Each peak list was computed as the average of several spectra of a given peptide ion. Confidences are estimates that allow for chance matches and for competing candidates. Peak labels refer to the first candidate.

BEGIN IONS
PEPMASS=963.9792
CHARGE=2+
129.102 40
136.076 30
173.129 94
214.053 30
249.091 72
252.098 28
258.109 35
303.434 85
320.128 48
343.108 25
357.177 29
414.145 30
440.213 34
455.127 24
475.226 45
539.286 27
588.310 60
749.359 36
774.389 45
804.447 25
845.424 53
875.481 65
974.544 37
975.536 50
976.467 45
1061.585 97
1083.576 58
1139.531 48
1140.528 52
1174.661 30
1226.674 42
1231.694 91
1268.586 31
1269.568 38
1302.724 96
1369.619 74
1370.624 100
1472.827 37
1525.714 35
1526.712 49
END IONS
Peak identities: 804.447: y8 | 875.481: y9 | 974.544: y10 | 1061.585: y11 | 1174.661: y12 | 1231.694: y13 | 1302.724: y14 | 1472.827: y16 | 249.091: b2 | 320.128: b3 | 455.127: b4 | 129.102: y1-H2O | 258.109: AAD internal | 357.177: VAAD internal
Proposed sequence: TM[Oxidation]AC[Dioxidation]GIAGLSVAADSLSAIK, secure, 99%
Modifications: oxidation on M2 and dioxidation on C4; Elemental formula: C79H139N21O30S2; Monoisotopic mass: 1925.9438 Da; Explained intensity: 37%; Bonds covered: 10 of 19; Order not shown by the fragments: T1-M2, G5-I6, A13-K20

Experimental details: The biological material was derived from Escherichia coli. Dissociation method: HCD.